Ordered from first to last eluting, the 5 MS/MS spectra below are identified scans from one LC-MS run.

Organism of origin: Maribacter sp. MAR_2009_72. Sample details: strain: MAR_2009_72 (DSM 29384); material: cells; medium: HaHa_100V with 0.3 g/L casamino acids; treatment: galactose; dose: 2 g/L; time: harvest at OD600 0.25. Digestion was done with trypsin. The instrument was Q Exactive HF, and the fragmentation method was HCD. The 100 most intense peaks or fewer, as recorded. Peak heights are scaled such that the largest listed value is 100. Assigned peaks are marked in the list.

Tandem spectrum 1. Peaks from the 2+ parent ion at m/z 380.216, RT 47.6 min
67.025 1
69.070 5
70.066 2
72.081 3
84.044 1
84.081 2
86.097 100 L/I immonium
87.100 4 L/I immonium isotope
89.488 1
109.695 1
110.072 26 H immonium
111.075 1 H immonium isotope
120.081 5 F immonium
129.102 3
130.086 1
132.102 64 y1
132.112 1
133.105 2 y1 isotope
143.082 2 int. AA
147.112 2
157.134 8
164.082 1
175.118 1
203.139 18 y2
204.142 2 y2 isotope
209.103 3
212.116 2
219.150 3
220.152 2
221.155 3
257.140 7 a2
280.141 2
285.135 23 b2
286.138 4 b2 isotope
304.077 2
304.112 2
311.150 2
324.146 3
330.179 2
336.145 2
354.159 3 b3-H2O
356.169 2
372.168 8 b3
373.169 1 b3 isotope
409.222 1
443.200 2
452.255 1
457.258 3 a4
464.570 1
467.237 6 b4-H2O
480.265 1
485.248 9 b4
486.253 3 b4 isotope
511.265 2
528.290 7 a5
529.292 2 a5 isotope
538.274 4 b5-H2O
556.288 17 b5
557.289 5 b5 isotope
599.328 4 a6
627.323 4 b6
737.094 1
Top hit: HFSLAAI as its M+1 isotope, probability 0.95

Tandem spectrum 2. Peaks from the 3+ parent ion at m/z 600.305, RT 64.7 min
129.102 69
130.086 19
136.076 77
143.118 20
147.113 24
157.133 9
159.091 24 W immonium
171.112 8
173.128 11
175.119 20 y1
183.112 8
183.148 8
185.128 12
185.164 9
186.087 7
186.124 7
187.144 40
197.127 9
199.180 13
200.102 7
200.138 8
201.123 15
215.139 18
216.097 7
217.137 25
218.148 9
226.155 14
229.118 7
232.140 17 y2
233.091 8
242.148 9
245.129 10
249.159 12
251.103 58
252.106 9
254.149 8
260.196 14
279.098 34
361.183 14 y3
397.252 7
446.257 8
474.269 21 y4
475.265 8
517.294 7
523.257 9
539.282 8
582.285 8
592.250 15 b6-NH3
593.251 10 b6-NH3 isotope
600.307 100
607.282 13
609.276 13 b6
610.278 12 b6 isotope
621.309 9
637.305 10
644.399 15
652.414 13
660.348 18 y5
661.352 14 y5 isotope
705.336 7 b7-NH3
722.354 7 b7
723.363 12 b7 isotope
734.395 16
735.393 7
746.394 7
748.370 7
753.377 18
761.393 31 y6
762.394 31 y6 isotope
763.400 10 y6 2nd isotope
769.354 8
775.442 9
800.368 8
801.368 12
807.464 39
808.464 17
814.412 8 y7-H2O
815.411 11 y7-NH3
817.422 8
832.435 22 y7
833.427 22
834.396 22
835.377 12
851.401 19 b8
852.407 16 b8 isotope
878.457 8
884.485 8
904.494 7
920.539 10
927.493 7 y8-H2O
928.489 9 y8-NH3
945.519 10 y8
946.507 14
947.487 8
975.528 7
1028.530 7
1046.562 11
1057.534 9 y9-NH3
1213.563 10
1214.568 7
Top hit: QHSANALELATWLEGR as its M+3 isotope, probability 0.90

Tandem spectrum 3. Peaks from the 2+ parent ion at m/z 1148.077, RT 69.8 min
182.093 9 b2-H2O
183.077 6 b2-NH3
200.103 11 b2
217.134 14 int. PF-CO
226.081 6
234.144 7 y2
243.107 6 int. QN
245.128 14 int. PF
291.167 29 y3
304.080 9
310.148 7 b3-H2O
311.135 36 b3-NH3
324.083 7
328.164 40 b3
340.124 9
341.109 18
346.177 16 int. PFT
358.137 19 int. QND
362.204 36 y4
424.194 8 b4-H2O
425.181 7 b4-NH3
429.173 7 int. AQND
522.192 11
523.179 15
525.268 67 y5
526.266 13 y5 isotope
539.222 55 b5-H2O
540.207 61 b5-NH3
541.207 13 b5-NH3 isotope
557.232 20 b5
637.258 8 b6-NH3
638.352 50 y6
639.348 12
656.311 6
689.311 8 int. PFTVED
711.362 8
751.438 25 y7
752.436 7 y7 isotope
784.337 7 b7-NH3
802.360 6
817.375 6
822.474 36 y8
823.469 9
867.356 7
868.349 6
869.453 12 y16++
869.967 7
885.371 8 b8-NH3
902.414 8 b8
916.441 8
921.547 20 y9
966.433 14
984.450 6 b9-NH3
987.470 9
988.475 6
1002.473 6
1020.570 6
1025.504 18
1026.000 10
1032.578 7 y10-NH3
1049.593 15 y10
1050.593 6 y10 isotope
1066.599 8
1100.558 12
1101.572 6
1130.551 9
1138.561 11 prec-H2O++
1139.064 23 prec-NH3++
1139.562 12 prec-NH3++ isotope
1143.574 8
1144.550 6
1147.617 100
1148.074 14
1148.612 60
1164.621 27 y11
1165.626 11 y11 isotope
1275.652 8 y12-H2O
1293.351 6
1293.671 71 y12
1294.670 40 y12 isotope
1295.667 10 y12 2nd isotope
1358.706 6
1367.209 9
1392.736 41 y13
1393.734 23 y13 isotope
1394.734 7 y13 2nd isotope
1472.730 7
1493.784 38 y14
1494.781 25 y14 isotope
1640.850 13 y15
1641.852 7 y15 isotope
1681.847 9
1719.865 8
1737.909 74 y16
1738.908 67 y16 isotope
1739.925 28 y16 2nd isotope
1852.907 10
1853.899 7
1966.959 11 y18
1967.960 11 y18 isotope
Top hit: QAQNDPFTVEDQVAIIYAGSK as its M+1 isotope, probability 0.99

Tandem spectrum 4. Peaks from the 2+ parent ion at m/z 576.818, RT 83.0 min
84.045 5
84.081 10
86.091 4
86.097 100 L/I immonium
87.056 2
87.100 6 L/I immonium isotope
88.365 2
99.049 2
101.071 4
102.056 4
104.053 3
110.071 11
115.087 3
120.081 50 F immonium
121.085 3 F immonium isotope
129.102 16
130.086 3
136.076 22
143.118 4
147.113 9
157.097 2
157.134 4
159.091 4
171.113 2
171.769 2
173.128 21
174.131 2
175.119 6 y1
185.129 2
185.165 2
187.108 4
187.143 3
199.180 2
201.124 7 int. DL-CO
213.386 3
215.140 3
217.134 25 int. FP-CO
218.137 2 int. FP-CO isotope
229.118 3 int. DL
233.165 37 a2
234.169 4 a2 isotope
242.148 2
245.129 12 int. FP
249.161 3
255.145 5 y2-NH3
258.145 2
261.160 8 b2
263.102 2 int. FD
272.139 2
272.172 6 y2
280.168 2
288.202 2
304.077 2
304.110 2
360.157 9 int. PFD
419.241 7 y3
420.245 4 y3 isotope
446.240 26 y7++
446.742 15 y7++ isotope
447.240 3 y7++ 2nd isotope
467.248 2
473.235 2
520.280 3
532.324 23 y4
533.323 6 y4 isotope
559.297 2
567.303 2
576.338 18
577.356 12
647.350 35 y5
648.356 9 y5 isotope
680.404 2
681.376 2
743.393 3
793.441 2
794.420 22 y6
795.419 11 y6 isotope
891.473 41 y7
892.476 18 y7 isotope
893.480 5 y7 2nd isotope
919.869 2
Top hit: IFPFDLFPR as its M+1 isotope, probability 0.99

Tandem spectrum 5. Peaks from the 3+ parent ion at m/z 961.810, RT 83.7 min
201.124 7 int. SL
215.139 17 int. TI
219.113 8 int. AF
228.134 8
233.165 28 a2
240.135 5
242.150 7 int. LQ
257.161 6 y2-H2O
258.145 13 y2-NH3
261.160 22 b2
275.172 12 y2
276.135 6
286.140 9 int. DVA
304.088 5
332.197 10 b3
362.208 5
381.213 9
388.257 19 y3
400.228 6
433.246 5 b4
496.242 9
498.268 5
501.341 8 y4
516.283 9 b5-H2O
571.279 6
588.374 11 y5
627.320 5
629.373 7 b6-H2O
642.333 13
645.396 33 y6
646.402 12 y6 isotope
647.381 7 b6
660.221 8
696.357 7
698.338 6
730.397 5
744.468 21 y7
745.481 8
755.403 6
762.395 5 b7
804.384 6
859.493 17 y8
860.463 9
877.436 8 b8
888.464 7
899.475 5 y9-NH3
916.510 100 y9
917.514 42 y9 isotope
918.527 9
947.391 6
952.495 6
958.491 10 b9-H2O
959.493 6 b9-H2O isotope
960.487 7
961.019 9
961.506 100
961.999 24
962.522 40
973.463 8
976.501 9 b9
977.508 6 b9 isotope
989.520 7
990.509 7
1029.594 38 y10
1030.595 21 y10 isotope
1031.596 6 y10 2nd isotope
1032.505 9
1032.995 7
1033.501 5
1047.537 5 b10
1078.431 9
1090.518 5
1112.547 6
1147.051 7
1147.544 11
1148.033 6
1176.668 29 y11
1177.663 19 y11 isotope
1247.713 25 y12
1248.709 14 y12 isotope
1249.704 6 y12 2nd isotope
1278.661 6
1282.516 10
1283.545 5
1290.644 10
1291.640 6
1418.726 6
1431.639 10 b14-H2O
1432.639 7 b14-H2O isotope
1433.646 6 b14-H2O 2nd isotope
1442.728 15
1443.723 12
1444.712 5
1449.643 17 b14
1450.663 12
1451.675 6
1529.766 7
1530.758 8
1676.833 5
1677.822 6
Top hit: FIATTIDDVADDDGWAFLGDVGSLLQK as its M+1 isotope, probability 0.99